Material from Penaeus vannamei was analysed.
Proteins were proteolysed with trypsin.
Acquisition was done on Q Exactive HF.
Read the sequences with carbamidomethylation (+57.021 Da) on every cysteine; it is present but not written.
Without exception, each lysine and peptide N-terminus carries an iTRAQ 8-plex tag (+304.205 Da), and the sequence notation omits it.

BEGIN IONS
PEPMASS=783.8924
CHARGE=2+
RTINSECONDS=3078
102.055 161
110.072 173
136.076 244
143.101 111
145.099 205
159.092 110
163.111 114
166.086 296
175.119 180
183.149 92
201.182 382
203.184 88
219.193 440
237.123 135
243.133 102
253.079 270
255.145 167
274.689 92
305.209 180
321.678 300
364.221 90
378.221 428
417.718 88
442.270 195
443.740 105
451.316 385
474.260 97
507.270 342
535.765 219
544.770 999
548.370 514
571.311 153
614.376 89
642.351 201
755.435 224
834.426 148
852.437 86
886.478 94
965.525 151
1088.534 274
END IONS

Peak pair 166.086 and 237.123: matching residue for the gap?
Spacing 71.037 -> alanine (A), residue mass 71.037.

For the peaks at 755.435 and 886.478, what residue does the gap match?
The residue mass of methionine (M) is 131.040, which matches the gap of 131.043.

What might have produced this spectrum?
* HEALMSDLEAF [confident, 99%]

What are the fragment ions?
b7^2 (544.770); y1 (166.086); b7 (1088.534); b4 (755.435); b7-H2O^2 (535.765); b3 (642.351); b1 (442.270); imm H (110.072); imm E (102.055); b2 (571.311); y2 (237.123); b5^2 (443.740); b5 (886.478)

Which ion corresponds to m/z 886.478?
What appears at m/z 886.478 is b5, namely the first 5 residues (HEALM), charge 1+.

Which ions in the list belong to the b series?
b1, b2, b3, b4, b5 and b7.

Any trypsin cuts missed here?
Missed sites: 0.

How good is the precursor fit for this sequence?
Calculation gives m/z 783.8924, hence an error of 0.0 ppm.